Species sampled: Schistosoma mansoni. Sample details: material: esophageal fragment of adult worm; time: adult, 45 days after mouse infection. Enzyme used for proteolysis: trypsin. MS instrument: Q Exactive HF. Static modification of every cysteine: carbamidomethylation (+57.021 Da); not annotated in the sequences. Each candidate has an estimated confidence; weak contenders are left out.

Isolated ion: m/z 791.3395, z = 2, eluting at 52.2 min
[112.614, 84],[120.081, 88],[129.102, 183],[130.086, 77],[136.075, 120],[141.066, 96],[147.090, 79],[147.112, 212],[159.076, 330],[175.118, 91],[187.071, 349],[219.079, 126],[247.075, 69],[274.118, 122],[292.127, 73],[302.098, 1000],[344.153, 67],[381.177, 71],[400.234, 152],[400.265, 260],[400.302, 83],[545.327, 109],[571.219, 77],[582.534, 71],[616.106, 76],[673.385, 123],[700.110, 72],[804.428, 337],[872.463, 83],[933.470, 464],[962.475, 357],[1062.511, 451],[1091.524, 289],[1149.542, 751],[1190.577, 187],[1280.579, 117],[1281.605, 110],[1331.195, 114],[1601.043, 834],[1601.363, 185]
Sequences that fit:
  N(+0.98)ADMSEEMQAEVVK | 98%
Monoisotopic mass: 1580.6698 Da
Intensity explained: 55%
Bonds covered: 9 of 13
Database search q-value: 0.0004
Observed mass: 1580.664 Da
Residues whose order the peaks leave open: N1-A2, A10-V13
Annotated peaks:
[112.614, 84] ?,[120.081, 88] ?,[129.102, 183] y1-H2O,[130.086, 77] y1-NH3,[136.075, 120] ?,[141.066, 96] ?,[147.090, 79] ?,[147.112, 212] y1,[159.076, 330] a2,[175.118, 91] ?,[187.071, 349] b2,[219.079, 126] MS internal,[247.075, 69] DM internal,[274.118, 122] ?,[292.127, 73] ?,[302.098, 1000] b3,[344.153, 67] ?,[381.177, 71] ?,[400.234, 152] ?,[400.265, 260] ?,[400.302, 83] ?,[545.327, 109] y5,[571.219, 77] ?,[582.534, 71] ?,[616.106, 76] ?,[673.385, 123] y6,[700.110, 72] ?,[804.428, 337] y7,[872.463, 83] ?,[933.470, 464] y8,[962.475, 357] ?,[1062.511, 451] y9,[1091.524, 289] ?,[1149.542, 751] y10,[1190.577, 187] ?,[1280.579, 117] y11,[1281.605, 110] ?,[1331.195, 114] ?,[1601.043, 834] ?,[1601.363, 185] ?